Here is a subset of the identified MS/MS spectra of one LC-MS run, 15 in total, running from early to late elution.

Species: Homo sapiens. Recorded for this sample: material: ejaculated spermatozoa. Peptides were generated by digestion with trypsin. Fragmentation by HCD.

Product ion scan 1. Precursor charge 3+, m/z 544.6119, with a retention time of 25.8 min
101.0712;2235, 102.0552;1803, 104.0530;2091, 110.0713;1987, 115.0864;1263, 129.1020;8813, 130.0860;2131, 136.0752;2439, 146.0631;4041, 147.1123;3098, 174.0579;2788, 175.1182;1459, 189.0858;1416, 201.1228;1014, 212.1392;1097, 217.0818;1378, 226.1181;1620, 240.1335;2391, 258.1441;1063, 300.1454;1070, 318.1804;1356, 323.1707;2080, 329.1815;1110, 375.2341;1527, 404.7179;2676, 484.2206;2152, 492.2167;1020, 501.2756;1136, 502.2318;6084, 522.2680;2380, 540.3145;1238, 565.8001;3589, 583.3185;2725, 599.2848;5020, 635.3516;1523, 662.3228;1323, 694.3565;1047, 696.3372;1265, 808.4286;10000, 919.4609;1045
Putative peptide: (+42.01)-MEKAPPQPQHEGLK (99%)
Fragment annotation: y1 at 147.11 | y5 at 583.32 | y7 at 808.43 | y7^2 at 404.72 | y10^2 at 565.80 | b1 at 174.06 | b4 at 502.23 | b5 at 599.28 | b5^2 at 300.15 | b6 at 696.34 | y1-H2O at 129.10 | y1-NH3 at 130.09 | y6-NH3 at 694.36 | y8-NH3 at 919.46 | b4-H2O at 484.22 | a1 at 146.06 | internal PQ at 226.12 | internal EK-H2O at 240.13 | internal EK at 258.14 | internal PPQ at 323.17 | internal EKA at 329.18 | internal PQHE at 492.22 | internal PQHEGL at 662.32 | Imm-Q at 101.07 | Imm-E at 102.06 | Imm-M at 104.05 | Imm-H at 110.07

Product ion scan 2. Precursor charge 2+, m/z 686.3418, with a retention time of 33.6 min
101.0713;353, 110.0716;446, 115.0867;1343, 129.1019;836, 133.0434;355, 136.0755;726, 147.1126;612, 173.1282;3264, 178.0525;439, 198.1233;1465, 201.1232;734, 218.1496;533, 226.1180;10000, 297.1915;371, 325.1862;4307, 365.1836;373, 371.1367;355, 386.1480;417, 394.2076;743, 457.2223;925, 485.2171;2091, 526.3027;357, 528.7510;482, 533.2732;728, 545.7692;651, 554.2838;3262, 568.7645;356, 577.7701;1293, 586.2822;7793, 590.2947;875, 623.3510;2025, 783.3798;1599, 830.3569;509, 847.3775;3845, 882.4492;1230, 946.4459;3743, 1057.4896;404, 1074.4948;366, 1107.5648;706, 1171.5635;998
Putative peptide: SLPQVC(+57.02)PGPAM(+15.99)AK (99%)
Fragment annotation: y1 at 147.11 | y2 at 218.15 | y3 at 365.18 | y5 at 533.27 | y6 at 590.29 | y8 at 847.38 | y9 at 946.45 | y10 at 1074.49 | y11 at 1171.56 | y11^2 at 586.28 | b2 at 201.12 | y1-H2O at 129.10 | y7-CH4SO at 623.35 | y8-CH4SO at 783.38 | y8-NH3 at 830.36 | y9-CH4SO at 882.45 | y11-CH4SO at 1107.56 | y11-CH4SO^2 at 554.28 | y11-NH3^2 at 577.77 | a2 at 173.13 | internal PQ-CO at 198.12 | internal PQ at 226.12 | internal PQV at 325.19 | internal PQVC(+57.02) at 485.22 | Imm-Q at 101.07 | Imm-C(cam) at 133.04

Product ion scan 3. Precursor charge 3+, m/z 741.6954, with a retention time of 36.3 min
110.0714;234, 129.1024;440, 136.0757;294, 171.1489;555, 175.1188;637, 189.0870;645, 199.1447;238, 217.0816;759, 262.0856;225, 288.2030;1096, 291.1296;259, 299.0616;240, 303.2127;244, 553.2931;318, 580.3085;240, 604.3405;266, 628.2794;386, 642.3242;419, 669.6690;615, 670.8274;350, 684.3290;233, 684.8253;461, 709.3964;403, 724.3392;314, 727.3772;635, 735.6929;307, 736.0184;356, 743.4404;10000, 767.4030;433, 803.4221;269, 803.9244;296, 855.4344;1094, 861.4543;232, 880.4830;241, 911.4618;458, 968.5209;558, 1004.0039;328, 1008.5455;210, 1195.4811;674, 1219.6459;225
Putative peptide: SEGQTDKDKEHIQFLYER (99%)
Fragment annotation: y1 at 175.12 | y4 at 580.31 | y5 at 727.38 | y6 at 855.43 | y7 at 968.52 | y8^2 at 553.29 | y12^2 at 803.42 | y14^2 at 911.46 | y16^2 at 1004.00 | y16^3 at 669.67 | b2 at 217.08 | b11^2 at 628.28 | b12^2 at 684.83 | a2 at 189.09 | prec-H2O^3 at 735.69 | prec-NH3^3 at 736.02 | Imm-H at 110.07 | Imm-Y at 136.08 | y12^2 iso1 at 803.92

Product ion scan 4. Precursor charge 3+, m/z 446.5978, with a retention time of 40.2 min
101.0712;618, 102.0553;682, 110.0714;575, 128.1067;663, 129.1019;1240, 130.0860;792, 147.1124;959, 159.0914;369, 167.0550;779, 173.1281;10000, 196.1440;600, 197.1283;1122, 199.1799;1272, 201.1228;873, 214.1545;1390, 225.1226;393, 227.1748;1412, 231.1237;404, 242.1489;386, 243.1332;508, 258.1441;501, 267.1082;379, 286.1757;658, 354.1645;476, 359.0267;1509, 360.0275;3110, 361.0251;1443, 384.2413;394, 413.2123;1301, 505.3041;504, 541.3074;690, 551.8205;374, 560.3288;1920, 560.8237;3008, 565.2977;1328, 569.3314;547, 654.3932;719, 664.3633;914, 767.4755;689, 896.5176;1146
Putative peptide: SIQIELLKHEK (99%)
Fragment annotation: y1 at 147.11 | y3 at 413.21 | y4 at 541.31 | y5 at 654.39 | y6 at 767.48 | y6^2 at 384.24 | y7 at 896.52 | y8^2 at 505.30 | y9^2 at 569.33 | b2 at 201.12 | y1-H2O at 129.10 | y1-NH3 at 130.09 | y2-H2O at 258.14 | y9-H2O^2 at 560.33 | y9-NH3^2 at 560.82 | a2 at 173.13 | internal LL-CO at 199.18 | internal IQ-CO at 214.15 | internal IE-H2O at 225.12 | internal LL at 227.17 | internal IQ at 242.15 | internal IE at 243.13 | internal HE at 267.11 | Imm-Q at 101.07 | Imm-E at 102.06 | Imm-H at 110.07

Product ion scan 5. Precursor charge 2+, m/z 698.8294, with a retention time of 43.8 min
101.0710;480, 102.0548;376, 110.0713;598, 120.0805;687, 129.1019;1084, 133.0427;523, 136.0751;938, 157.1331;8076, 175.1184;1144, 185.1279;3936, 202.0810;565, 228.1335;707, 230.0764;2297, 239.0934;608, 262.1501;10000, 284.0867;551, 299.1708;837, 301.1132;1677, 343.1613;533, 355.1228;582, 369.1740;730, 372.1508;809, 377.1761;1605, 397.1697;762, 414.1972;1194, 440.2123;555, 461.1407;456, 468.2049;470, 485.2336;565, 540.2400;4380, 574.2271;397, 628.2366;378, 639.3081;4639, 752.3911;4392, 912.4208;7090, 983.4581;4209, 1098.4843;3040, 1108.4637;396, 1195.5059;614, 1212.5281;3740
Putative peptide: ALNDAC(+57.02)LVYDSR (99%)
Fragment annotation: y1 at 175.12 | y2 at 262.15 | y3 at 377.18 | y4 at 540.24 | y5 at 639.31 | y6 at 752.39 | y7 at 912.42 | y8 at 983.46 | y9 at 1098.48 | y10 at 1212.53 | b2 at 185.13 | b3 at 299.17 | b4 at 414.20 | b5 at 485.23 | y10-NH3 at 1195.51 | b4-NH3 at 397.17 | b5-NH3 at 468.20 | b6-NH3 at 628.24 | a2 at 157.13 | internal ND-CO at 202.08 | internal LN at 228.13 | internal ND at 230.08 | internal NDA at 301.11 | internal LND at 343.16 | internal NDAC(+57.02) at 461.14 | Imm-C(cam) at 133.04 | Imm-Y at 136.08

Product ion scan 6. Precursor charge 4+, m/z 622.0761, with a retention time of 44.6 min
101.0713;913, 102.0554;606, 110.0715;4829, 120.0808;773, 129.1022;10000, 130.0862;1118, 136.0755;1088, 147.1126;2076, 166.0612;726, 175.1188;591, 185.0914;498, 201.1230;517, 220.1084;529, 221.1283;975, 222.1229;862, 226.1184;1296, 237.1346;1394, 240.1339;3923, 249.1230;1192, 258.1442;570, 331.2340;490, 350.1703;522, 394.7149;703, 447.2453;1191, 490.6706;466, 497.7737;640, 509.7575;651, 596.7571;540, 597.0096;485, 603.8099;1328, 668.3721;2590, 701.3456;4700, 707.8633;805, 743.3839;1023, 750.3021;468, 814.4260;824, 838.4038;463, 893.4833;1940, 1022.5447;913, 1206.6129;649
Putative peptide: EKPSIFHQQALPGTHIPEEAQK (90%)
Fragment annotation: y1 at 147.11 | y6 at 701.35 | y7 at 814.43 | y11 at 1206.61 | y11^2 at 603.81 | y18^2 at 1022.54 | y20^3 at 743.38 | b2 at 258.14 | y1-H2O at 129.10 | y1-NH3 at 130.09 | b2-H2O at 240.13 | a1 at 102.06 | internal PS at 185.09 | internal SI at 201.12 | Imm-Q at 101.07 | Imm-H at 110.07 | Imm-F at 120.08

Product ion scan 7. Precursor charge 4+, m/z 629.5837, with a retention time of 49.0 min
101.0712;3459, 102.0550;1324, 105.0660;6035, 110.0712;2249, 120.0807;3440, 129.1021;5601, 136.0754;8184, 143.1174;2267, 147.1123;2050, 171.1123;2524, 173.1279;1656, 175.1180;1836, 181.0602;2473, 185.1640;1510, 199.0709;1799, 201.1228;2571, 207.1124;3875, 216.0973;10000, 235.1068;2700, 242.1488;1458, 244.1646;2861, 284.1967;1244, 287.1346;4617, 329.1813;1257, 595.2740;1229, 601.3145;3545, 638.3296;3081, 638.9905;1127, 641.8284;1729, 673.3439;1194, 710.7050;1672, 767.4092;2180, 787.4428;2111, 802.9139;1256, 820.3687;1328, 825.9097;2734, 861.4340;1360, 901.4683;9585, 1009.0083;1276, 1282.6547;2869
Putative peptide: SQAVLSQPTAHLPQERPASWSPK (90%)
Fragment annotation: y1 at 147.11 | y2 at 244.16 | y11 at 1282.65 | y11^2 at 641.83 | y16^2 at 901.47 | y16^3 at 601.31 | y18^2 at 1009.01 | y19^3 at 710.71 | y21^3 at 767.41 | b2 at 216.10 | b3 at 287.13 | y1-H2O at 129.10 | b2-NH3 at 199.07 | internal AV-CO at 143.12 | internal AV at 171.11 | internal LS-CO at 173.13 | internal LS at 201.12 | internal AVL at 284.20 | internal LSQ at 329.18 | Imm-Q at 101.07 | Imm-E at 102.06 | Imm-H at 110.07

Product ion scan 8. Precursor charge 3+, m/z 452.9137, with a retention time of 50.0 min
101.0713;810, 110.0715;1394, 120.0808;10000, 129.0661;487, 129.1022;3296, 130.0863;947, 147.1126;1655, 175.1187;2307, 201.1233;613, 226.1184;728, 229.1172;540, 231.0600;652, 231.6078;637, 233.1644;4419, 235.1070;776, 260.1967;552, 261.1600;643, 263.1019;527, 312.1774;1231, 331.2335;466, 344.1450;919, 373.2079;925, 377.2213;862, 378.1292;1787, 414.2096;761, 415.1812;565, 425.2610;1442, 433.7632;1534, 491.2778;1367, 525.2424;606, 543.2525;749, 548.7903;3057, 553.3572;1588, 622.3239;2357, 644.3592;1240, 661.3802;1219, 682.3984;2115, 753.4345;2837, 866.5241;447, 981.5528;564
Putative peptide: LFDDLAEKIHR (99%)
Fragment annotation: y1 at 175.12 | y2 at 312.18 | y3 at 425.26 | y4 at 553.36 | y5 at 682.40 | y6 at 753.43 | y6^2 at 377.22 | y7 at 866.52 | y7^2 at 433.76 | y8 at 981.55 | y8^2 at 491.28 | y9^2 at 548.79 | y10^2 at 622.32 | b2 at 261.16 | a2 at 233.16 | internal DL-CO at 201.12 | internal DL at 229.12 | internal DD at 231.06 | internal FD-CO at 235.11 | internal FD at 263.10 | internal DDL at 344.15 | internal FDD at 378.13 | internal DDLA at 415.18 | Imm-H at 110.07 | Imm-F at 120.08

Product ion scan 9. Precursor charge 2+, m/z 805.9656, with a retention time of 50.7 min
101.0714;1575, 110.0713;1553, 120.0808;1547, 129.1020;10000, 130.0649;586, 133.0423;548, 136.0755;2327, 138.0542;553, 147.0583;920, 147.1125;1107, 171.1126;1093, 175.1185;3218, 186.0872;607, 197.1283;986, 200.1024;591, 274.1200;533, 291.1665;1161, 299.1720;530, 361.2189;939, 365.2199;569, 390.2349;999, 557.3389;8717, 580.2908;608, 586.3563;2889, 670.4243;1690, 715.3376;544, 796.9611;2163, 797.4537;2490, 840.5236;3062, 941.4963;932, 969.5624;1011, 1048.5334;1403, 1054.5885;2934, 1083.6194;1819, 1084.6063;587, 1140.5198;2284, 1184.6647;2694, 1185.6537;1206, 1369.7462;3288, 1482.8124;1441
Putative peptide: KLGQTNEGLIPVSVR (99%)
Fragment annotation: y1 at 175.12 | y3 at 361.22 | y5 at 557.34 | y6 at 670.42 | y8 at 840.52 | y9 at 969.56 | y10 at 1083.62 | y11 at 1184.66 | y13 at 1369.75 | y14 at 1482.81 | b9 at 941.50 | b10 at 1054.59 | prec-H2O^2 at 796.96 | prec-NH3^2 at 797.45 | internal LG at 171.11 | internal GQ at 186.09 | internal PV at 197.13 | internal LGQ at 299.17 | Imm-Q at 101.07

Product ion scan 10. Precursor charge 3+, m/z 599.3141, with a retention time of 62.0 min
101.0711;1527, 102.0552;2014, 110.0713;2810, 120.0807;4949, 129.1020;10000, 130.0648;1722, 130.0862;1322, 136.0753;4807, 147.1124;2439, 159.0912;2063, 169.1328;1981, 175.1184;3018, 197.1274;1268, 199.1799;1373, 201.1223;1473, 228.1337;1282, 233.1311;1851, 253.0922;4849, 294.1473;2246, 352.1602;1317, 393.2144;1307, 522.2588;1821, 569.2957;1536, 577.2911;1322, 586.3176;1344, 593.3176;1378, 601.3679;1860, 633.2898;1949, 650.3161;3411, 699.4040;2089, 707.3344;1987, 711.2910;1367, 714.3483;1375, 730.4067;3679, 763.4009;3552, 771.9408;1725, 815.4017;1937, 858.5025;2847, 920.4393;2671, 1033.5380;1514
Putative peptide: AAEKGYSVGGLLQEVM(+15.99)K (99%)
Fragment annotation: y1 at 147.11 | y2 at 294.15 | y3 at 393.21 | y4 at 522.26 | y5 at 650.32 | y6 at 763.40 | b7 at 707.33 | b10 at 920.44 | b11 at 1033.54 | y1-H2O at 129.10 | y1-NH3 at 130.09 | y5-CH4SO at 586.32 | y5-NH3 at 633.29 | y6-CH4SO at 699.40 | internal GGL at 228.13 | Imm-Q at 101.07 | Imm-E at 102.06 | Imm-Y at 136.08

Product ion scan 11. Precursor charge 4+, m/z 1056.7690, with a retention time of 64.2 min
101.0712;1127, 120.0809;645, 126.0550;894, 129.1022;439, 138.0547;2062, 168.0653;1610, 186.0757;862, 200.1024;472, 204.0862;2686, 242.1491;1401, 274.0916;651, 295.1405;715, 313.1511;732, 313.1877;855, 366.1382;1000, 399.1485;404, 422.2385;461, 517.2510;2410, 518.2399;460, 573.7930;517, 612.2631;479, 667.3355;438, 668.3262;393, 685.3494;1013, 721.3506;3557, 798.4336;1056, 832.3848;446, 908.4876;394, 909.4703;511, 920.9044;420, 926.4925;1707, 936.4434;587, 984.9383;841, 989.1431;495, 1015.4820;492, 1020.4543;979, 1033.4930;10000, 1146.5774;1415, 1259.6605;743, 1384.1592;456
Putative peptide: LQASGDLLQPDGEFPGRPQSQAEDTQQALLPSQPSDFAGK (90%)
Fragment annotation: y4 at 422.24 | y7 at 721.35 | y9 at 936.44 | y10 at 1033.49 | y10^2 at 517.25 | y11 at 1146.58 | y11^2 at 573.79 | y12 at 1259.66 | b2 at 242.15 | b3 at 313.19 | b7 at 685.35 | b8 at 798.43 | b9 at 926.49 | y1-H2O at 129.10 | y8-NH3 at 832.38 | y10-H2O at 1015.48 | b7-H2O at 667.34 | b7-NH3 at 668.33 | b9-H2O at 908.49 | b9-NH3 at 909.47 | internal QA at 200.10 | internal PQS-H2O at 295.14 | internal PQS at 313.15 | internal PDGE at 399.15 | internal PSQPSD at 612.26 | Imm-Q at 101.07 | Imm-F at 120.08

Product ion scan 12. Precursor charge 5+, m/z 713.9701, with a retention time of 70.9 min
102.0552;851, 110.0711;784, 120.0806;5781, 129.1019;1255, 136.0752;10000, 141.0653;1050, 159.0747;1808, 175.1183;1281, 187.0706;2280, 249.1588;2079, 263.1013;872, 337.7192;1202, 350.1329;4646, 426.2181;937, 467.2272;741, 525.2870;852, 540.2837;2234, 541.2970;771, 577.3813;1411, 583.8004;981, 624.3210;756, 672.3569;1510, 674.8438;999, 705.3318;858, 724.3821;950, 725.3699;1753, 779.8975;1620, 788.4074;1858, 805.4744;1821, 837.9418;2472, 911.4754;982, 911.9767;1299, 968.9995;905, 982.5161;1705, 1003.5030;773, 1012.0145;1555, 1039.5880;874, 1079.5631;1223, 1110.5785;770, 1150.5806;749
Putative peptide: GEYLPLRPLPMFESNFVQVTHQGGPVFVNHR (99%)
Fragment annotation: y1 at 175.12 | y3 at 426.22 | y4 at 525.29 | y5 at 672.36 | y9 at 982.52 | y10 at 1110.58 | y11^2 at 624.32 | y12^2 at 674.84 | y13^2 at 724.38 | y14^2 at 788.41 | y15^2 at 837.94 | y16^2 at 911.48 | y18^2 at 1012.01 | b2 at 187.07 | b3 at 350.13 | b9 at 1039.59 | y14-NH3^2 at 779.90 | y18-NH3^2 at 1003.50 | a2 at 159.07 | internal PLRPL at 577.38 | Imm-E at 102.06 | Imm-H at 110.07 | Imm-F at 120.08 | Imm-Y at 136.08 | y16^2 iso1 at 911.98

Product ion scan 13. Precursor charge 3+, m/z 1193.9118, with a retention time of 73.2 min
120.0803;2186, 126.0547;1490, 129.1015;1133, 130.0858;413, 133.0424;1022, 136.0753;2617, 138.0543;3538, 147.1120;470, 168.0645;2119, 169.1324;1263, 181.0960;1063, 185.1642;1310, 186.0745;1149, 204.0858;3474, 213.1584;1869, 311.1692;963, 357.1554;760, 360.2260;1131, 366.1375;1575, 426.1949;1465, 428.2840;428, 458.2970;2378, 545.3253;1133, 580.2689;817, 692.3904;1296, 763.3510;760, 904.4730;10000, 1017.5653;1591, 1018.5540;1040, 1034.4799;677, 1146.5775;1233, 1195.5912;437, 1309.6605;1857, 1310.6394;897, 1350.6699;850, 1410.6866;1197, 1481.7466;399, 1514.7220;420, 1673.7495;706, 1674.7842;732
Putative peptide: LVFIDEKSDGFVYC(+57.02)PVNDATYEIPDFSPTIK (90%)
Fragment annotation: y1 at 147.11 | y4 at 458.30 | y5 at 545.33 | y6 at 692.39 | y8 at 904.47 | y9 at 1017.57 | y11 at 1309.66 | y13 at 1481.75 | b2 at 213.16 | b3 at 360.23 | y1-H2O at 129.10 | y1-NH3 at 130.09 | a2 at 185.16 | internal PVN at 311.17 | internal C(+57.02)PV at 357.16 | internal PVND at 426.19 | Imm-F at 120.08 | Imm-C(cam) at 133.04 | Imm-Y at 136.08

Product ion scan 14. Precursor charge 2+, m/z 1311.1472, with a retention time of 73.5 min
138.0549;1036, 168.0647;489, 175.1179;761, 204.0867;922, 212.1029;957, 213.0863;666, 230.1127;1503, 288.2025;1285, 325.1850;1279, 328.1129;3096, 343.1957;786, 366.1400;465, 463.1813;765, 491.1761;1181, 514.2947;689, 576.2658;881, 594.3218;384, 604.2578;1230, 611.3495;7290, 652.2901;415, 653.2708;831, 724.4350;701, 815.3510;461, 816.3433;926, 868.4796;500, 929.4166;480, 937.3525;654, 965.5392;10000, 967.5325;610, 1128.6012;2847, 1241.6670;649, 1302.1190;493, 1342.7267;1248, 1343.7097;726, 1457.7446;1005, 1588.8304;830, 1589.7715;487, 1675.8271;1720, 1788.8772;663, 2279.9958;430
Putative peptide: QTLPDDYLSMDTLYPGSLPPELR (99%)
Fragment annotation: y1 at 175.12 | y2 at 288.20 | y4 at 514.29 | y5 at 611.35 | y6 at 724.44 | y8 at 868.48 | y9 at 965.54 | y10 at 1128.60 | y11 at 1241.67 | y12 at 1342.73 | y13 at 1457.74 | y15 at 1675.83 | b2 at 230.11 | b3 at 343.20 | y5-NH3 at 594.32 | b2-H2O at 212.10 | b2-NH3 at 213.09 | b3-H2O at 325.19 | b6-H2O at 652.29 | b6-NH3 at 653.27 | b7-H2O at 815.35 | b7-NH3 at 816.34 | b8-NH3 at 929.42 | prec-H2O^2 at 1302.12 | internal PDD at 328.11 | internal PDDY at 491.18 | internal PDDYL at 604.26

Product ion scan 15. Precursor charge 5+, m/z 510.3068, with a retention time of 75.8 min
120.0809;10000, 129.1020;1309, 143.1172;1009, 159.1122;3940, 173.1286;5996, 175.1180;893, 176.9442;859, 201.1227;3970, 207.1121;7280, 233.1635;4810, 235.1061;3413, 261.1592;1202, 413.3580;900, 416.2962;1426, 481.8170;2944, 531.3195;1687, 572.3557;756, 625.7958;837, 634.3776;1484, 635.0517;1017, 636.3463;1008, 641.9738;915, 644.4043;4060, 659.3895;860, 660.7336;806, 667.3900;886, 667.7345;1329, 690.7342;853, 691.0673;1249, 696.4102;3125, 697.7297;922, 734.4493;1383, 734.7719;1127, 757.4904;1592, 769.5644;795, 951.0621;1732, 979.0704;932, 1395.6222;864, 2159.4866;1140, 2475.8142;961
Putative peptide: LSFISVGNKFKTQLNLLLDKLR (90%)
Fragment annotation: y1 at 175.12 | y3 at 416.30 | y4 at 531.32 | y5 at 644.40 | y6 at 757.49 | y16^2 at 951.06 | y16^3 at 634.38 | y18^3 at 696.41 | b2 at 201.12 | a2 at 173.13 | internal SF-CO at 207.11 | internal FI-CO at 233.16 | internal SF at 235.11 | internal FI at 261.16 | Imm-F at 120.08